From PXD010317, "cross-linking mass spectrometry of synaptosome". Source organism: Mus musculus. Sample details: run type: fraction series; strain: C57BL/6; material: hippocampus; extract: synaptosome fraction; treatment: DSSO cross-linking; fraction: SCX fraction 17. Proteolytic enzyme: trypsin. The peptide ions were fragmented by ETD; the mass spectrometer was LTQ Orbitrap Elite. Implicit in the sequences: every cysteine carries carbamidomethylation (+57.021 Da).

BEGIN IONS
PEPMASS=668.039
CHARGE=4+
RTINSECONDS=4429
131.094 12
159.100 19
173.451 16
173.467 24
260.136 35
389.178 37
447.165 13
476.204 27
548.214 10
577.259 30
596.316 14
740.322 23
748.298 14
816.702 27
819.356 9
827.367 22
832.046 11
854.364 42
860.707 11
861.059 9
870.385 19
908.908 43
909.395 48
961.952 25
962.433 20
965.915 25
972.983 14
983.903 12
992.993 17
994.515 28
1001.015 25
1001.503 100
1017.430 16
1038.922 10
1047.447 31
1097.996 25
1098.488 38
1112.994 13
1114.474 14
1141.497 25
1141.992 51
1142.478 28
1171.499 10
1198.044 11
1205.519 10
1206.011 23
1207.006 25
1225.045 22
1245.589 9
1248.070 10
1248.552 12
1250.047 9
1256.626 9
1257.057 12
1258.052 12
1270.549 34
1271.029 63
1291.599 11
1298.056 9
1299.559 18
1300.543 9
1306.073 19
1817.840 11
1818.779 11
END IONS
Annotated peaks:
- y7+, 870.385
- z1+ +K, 131.094
- z2+ +E, 260.136
- z3+ +E, 389.178
- z4+ +S, 476.204
- z5+ +T, 577.259
- z6+ +Y, 740.322
- z7+ +N, 854.364
- z8+ +Y, 1017.430
- c4+, 447.165
- c5+ +T, 548.214
- c7+ +AE, 748.298
- c14++, 827.367
- c15++ +Y, 908.908
- c16++ +N, 965.915
- c17++ +Y, 1047.447
- c19++ +TS, 1141.497
- c20++ +E, 1206.011
- c21++ +E, 1270.549
- c19++ M+1, 1141.992
What it could be:
* DCPGTAEEYERATRYNYTSEEK	firm, 99%
Mods: only the fixed ones
Molecular formula: C111H165N31O44S
Explained intensity: 38%
Bonds covered: 11 of 21
Order not shown by the fragments: D1-G4, A6-E7, E8-R14